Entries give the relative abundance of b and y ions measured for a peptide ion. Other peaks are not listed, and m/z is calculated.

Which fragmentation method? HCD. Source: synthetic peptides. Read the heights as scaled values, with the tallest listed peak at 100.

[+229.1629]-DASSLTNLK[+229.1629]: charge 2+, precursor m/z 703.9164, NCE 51
345.20	100	b1
376.28	24	y1
416.23	36	b2
489.36	7	y2
503.27	47	b3
590.30	42	b4
603.40	3	y3
703.38	9	b5
804.43	3	b6
918.47	2	b7

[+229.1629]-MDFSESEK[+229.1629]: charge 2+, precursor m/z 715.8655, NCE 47
361.21	31	b1
376.28	34	y1
476.24	100	b2
505.32	8	y2
592.35	13	y3
623.31	13	b3
710.34	10	b4
721.39	3	y4
808.42	4	y5
839.38	9	b5
926.41	3	b6
955.49	3	y6
1055.46	1	b7
1070.52	2	y7

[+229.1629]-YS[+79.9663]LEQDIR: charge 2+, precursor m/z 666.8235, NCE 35
175.12	17	y1
288.20	100	y2
393.23	9	b1
531.29	4	y4
660.33	2	y5
773.42	3	y6
802.36	2	b4
1045.44	6	b6

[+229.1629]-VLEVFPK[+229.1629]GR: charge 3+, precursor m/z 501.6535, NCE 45
175.12	27	y1
232.14	8	y2
329.24	43	b1
343.73	9	y4 2+
417.26	6	y5 2+
442.32	39	b2
466.80	7	y6 2+
571.37	100	b3
587.86	10	y8 2+
589.40	2	y3
670.43	34	b4
686.45	18	y4
817.50	10	b5
833.52	11	y5
932.59	8	y6
1061.63	7	y7
1174.71	9	y8

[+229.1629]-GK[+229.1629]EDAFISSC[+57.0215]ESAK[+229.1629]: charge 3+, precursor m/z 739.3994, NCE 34
287.19	1	b1
322.73	2	b2 2+
376.28	26	y1
387.25	5	b3 2+
412.21	2	y5 2+
444.76	100	b4 2+
447.31	17	y2
480.28	31	b5 2+
534.34	36	y3
553.82	89	b6 2+
610.36	48	b7 2+
653.87	32	b8 2+
663.39	19	y4
697.39	11	b9 2+
777.41	7	b10 2+
823.42	16	y5
841.93	12	b11 2+
885.44	3	b12 2+
888.52	7	b4
910.45	17	y6
920.96	3	b13 2+
959.56	4	b5
997.48	30	y7
1106.62	7	b6
1110.57	5	y8
1219.71	3	b7
1328.67	6	y10

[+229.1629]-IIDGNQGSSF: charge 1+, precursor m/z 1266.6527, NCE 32
343.25	49	b1
456.34	29	b2
525.23	1	y5
571.37	100	b3
628.39	15	b4
742.43	32	b5
870.49	30	b6
924.41	2	y9
927.51	20	b7
1014.54	18	b8
1101.57	10	b9

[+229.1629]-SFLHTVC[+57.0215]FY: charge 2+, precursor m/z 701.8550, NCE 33
182.08	5	y1
317.20	2	b1
329.15	11	y2
357.71	54	b4 2+
408.23	100	b5 2+
457.77	22	b6 2+
464.27	12	b2
489.18	13	y3
537.78	64	b7 2+
577.35	43	b3
611.32	5	b8 2+
714.41	29	b4
815.46	23	b5
914.53	11	b6

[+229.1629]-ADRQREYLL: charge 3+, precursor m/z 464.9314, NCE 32
132.10	74	y1
245.19	21	y2
286.67	26	b3 2+
301.21	6	b1
350.70	3	b4 2+
408.25	6	y3
416.23	71	b2
428.75	18	b5 2+
489.28	100	y7 2+
493.27	15	b6 2+
546.79	3	y8 2+
572.34	3	b3
574.80	24	b7 2+
631.35	12	b8 2+
693.39	3	y5
821.45	9	y6

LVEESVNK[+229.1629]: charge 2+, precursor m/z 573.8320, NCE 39
213.16	48	b2
342.20	7	b3
376.28	45	y1
490.32	100	y2
589.39	31	y3
676.42	55	y4
805.46	21	y5
934.50	30	y6

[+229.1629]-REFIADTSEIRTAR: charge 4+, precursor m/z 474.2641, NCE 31
175.12	5	y1
193.64	2	b1 2+
258.16	5	b2 2+
308.70	100	y5 2+
331.69	3	b3 2+
347.20	5	y3
388.24	2	b4 2+
416.74	2	y7 2+
423.76	2	b5 2+
467.26	38	y8 2+
481.27	42	b6 2+
516.62	2	b11 3+
524.77	10	y9 2+
531.79	7	b7 2+
550.30	2	b12 3+
560.29	25	y10 2+
573.98	3	b13 3+
575.31	11	b8 2+
616.83	6	y11 2+
639.83	39	b9 2+
690.37	4	y12 2+
754.89	1	y13 2+

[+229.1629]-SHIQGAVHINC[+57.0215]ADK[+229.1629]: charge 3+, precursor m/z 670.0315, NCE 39
348.21	20	b4 2+
376.28	90	y1
376.72	83	b5 2+
412.23	76	b6 2+
454.26	41	b2
461.77	17	b7 2+
491.30	22	y2
530.30	25	b8 2+
543.78	14	y7 2+
562.34	27	y3
567.35	29	b3
695.40	20	b4
722.37	39	y4
752.43	18	b5
823.46	62	b6
836.41	88	y5
922.53	100	b7
949.50	37	y6

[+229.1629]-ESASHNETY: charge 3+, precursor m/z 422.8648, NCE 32
182.08	80	y1
283.13	3	y2
371.19	49	b5 2+
428.21	100	b6 2+
446.24	8	b2
492.73	65	b7 2+
517.28	11	b3
543.26	14	b8 2+
604.31	37	b4
741.37	36	b5

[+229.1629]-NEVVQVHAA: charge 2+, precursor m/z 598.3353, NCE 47
161.09	2	y2
298.15	12	y3
344.21	14	b1
473.26	88	b2
572.32	100	b3
671.39	67	b4
799.45	45	b5
898.52	4	b6

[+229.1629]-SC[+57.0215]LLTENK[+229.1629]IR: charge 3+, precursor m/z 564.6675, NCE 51
175.12	65	y1
288.20	9	y2
317.20	32	b1
380.26	2	y4 2+
477.23	100	b2
590.32	51	b3
703.40	19	b4
759.50	4	y4
804.45	6	b5
888.55	3	y5
933.49	4	b6
989.59	5	y6
1047.53	2	b7
1102.68	3	y7